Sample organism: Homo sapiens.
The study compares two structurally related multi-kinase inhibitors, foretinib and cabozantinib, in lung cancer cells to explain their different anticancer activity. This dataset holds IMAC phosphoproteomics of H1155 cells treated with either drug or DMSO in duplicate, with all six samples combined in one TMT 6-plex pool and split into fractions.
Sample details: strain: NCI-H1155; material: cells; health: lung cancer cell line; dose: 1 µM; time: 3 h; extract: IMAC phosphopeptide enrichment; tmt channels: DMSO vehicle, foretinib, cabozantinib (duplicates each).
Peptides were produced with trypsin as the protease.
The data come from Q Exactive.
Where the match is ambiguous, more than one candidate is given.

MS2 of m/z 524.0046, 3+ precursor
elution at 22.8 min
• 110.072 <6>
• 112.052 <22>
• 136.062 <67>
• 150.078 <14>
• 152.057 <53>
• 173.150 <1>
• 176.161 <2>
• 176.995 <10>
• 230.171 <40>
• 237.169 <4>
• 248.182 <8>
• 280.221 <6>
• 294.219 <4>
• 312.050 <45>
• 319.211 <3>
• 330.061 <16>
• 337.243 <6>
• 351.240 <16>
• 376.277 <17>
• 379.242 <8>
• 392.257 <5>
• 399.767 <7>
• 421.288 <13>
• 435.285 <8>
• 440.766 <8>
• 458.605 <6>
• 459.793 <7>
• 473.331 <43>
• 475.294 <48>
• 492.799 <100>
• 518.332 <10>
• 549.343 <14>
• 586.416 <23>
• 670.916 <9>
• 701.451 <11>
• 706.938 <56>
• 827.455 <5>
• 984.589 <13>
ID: [+229.1629]-K[+229.1629]NPADLPK[+229.1629]
Confidence in the match: 0.99
Modifications: a TMT 6/10/11-plex tag on the N-terminus, a TMT 6/10/11-plex tag on K1 and a TMT 6/10/11-plex tag on K8 | Error: +3.9 ppm | Matched intensity: 42% | Cleavages seen: 7 of 7 | From protein: Elongation factor 2 (EEF2, P13639) | Residues: 512-519 | Species: Homo sapiens | Precursor neutral mass: 1568.992 Da | Stretches of unproven order: none
Fragment annotation: 230.171 (intact tag), 237.169 (y2++), 294.219 (b1++), 351.240 (b2++), 376.277 (y1), 399.767 (b3++), 435.285 (b4++), 473.331 (y2), 492.799 (b5++), 518.332 (precursor-NH3+++), 549.343 (b6++), 586.416 (y3), 701.451 (y4), 984.589 (b5)